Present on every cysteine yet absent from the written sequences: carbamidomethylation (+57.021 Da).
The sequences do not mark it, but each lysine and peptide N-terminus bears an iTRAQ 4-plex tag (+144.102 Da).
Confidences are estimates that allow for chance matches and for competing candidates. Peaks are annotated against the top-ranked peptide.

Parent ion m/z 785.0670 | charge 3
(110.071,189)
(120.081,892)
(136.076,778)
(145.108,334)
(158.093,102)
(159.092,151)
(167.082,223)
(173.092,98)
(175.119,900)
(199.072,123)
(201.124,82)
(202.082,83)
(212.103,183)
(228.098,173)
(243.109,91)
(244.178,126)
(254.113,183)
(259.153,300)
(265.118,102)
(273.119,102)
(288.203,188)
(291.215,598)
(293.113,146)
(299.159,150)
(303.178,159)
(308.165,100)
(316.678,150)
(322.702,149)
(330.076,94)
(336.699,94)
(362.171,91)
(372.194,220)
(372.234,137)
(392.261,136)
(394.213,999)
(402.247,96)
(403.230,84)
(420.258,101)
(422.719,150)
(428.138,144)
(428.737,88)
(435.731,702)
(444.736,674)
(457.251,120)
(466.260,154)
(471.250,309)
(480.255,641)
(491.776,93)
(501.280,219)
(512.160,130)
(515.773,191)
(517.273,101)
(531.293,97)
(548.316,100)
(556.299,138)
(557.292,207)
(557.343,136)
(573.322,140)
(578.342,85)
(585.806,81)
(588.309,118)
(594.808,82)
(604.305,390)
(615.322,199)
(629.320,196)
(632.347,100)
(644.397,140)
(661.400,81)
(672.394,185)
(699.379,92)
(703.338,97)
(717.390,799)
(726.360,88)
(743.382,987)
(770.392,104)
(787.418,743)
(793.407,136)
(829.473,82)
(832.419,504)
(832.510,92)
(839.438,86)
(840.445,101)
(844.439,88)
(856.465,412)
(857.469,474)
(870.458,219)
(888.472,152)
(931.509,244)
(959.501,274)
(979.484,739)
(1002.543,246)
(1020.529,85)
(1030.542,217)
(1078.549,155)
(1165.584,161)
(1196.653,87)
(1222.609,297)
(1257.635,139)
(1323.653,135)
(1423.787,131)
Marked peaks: y1 +R = 175.119; y3 +LD = 403.230; y4 +N = 517.273; y5 +S = 604.305; y6 +I = 717.390; y7 +D = 832.419; y8 +F = 979.484; y9 +V = 1078.549; y10 +S = 1165.584; y11 +G = 1222.609; y12 +T = 1323.653; b5 = 573.322; b6 +V = 672.394; b6++ = 336.699; b7 +D = 787.418; b7++ = 394.213; b8 +T = 888.472; b8++ = 444.736; b9 +A = 959.501; b9++ = 480.255; b10 +A = 1030.542; b10++ = 515.773; b12++ +TG = 594.808; y1-NH3 = 158.093; y2-NH3 = 273.119; y6-H2O = 699.379; b5-NH3 = 556.299; b7-NH3 = 770.392; b8-H2O = 870.458; b8-H2O++ = 435.731; b9-H2O++ = 471.250; b11-H2O++ = 557.292; b12-H2O++ = 585.806; b13-H2O = 1257.635; b13-H2O++ = 629.320; a6 = 644.397; a9 = 931.509; a10 = 1002.543; int TA = 173.092; int IS = 201.124; int SN = 202.082; int VFD = 362.171; Imm-F = 120.081; cleaved tag = 145.108
Proposed peptide: RGTGGVDTAATGSVFDISNLDR [firm]
Elemental formula: C95[13C]3H161N30[15N]O36; Error: +0.0 ppm; Share of listed intensity explained: 57%; Bond coverage: 16 of 21; Source protein: Creatine kinase U-type, mitochondrial (Ckmt1, P30275); Protein positions: 354-375; Order not fixed by the main ion series: R1-G5, L20-D21

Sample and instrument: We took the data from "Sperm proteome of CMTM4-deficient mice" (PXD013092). The sample material stems from Mus musculus. Recorded for this sample: material: sperm; itraq mix: Cmtm4 knockout and wild type. The proteins were cleaved with trypsin. MS/MS acquired on Q Exactive.